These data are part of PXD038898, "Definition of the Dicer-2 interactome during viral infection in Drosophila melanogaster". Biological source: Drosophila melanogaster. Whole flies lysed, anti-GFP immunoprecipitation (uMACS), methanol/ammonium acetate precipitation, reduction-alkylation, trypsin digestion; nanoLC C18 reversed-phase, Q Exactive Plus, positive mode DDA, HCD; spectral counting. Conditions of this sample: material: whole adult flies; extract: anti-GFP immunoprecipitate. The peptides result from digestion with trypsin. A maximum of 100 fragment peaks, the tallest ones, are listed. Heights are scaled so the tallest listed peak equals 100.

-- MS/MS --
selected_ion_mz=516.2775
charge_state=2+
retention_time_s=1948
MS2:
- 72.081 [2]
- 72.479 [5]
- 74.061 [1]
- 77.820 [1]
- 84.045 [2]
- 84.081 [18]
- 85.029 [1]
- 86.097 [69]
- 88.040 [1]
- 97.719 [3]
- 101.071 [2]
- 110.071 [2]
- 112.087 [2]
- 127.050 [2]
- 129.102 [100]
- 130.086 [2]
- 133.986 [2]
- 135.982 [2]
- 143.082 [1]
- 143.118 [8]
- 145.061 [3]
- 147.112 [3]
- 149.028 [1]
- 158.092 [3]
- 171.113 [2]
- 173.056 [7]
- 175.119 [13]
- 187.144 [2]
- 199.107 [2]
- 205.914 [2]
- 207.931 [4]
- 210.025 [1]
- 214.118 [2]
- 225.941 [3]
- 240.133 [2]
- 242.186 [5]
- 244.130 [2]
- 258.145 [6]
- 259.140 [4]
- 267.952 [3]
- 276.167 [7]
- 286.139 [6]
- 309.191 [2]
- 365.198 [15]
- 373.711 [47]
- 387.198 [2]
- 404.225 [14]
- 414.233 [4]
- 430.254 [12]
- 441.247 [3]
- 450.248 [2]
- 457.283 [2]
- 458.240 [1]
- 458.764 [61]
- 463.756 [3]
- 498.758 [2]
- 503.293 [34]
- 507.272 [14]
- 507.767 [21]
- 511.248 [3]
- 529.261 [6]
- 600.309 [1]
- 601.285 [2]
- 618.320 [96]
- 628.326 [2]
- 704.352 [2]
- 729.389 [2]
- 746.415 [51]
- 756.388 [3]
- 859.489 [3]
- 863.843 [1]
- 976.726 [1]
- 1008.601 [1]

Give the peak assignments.
y1 +R = 175.119, y2 +T = 276.167, y3 +Q = 404.225, y4 +V = 503.293, y5 +D = 618.320, y6 +K = 746.415, y6++ = 373.711, y7++ +L = 430.254, y8++ +G = 458.764, b2 +N(+0.98)G = 173.056, b3 +L = 286.139, b4 +K = 414.233, b5 +D = 529.261, b6 +V = 628.326, b7 +Q = 756.388, y1-NH3 = 158.092, y2-NH3 = 259.140, y3-NH3 = 387.198, y5-H2O = 600.309, y6-NH3 = 729.389, y6-NH3++ = 365.198, y8-NH3++ = 450.248, b4-NH3++ = 199.107, b5-H2O = 511.248, a1 = 88.040, a2 = 145.061, a3 = 258.145, prec-H2O++ = 507.272, prec-NH3++ = 507.767, internal-GL-CO = 143.118, internal-GL = 171.113, internal-LK = 242.186, internal-KD = 244.130, immonium V = 72.081, immonium T = 74.061, immonium Q-NH3 = 84.045, immonium K-NH3 = 84.081, immonium L/I = 86.097, immonium Q = 101.071, immonium R-NH3 = 112.087

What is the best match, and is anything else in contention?
N(+0.98)GLKDVQTR
Confidence: 99%